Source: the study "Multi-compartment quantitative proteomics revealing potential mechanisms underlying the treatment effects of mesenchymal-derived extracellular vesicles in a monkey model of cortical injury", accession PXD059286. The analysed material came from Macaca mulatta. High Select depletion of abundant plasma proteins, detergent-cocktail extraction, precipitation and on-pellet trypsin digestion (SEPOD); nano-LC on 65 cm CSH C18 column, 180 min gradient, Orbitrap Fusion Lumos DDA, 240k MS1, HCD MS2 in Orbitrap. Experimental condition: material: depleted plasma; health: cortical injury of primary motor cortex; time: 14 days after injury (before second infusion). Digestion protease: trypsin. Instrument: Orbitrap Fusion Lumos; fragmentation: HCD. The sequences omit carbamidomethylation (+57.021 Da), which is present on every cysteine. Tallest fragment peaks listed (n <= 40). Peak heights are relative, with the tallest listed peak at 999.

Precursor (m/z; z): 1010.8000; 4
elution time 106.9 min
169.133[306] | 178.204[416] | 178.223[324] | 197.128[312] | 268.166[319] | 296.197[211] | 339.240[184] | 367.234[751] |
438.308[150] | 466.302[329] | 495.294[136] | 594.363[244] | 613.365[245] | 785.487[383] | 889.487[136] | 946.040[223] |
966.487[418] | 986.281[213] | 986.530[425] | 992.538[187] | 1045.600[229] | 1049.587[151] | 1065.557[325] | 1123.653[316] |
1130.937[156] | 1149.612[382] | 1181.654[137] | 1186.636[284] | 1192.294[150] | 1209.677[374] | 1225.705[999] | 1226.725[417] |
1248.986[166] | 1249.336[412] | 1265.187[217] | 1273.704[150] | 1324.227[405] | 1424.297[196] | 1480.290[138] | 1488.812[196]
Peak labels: 169.13 -> a2+; 197.13 -> b2+; 268.17 -> internal PVA; 296.20 -> b3+; 339.24 -> a4+; 367.23 -> b4+; 438.31 -> a5+; 466.30 -> b5+; 495.29 -> internal PVAVQ; 594.36 -> b6+; 613.37 -> y11++; 785.49 -> y7+; 946.04 -> y17++; 966.49 -> b10+; 992.54 -> y28+++; 1045.60 -> y19++; 1065.56 -> b11+; 1123.65 -> y21++; 1149.61 -> y33+++; 1192.29 -> y34+++; 1209.68 -> y23++; 1265.19 -> y24-NH3++; 1273.70 -> y24++; 1324.23 -> y25++; 1424.30 -> y27++
Possible peptides:
* VPVAVQGEDAVQSLTQGDGVAKLSINTHPSQKPLSITVR (0.90)
Modified residues: none | Molecular formula: C175H295N51O58 | Precursor error: +0.2 ppm | Matched intensity: 61% | Bonds covered: 16 of 38 | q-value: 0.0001 | Precursor neutral mass: 4039.171 Da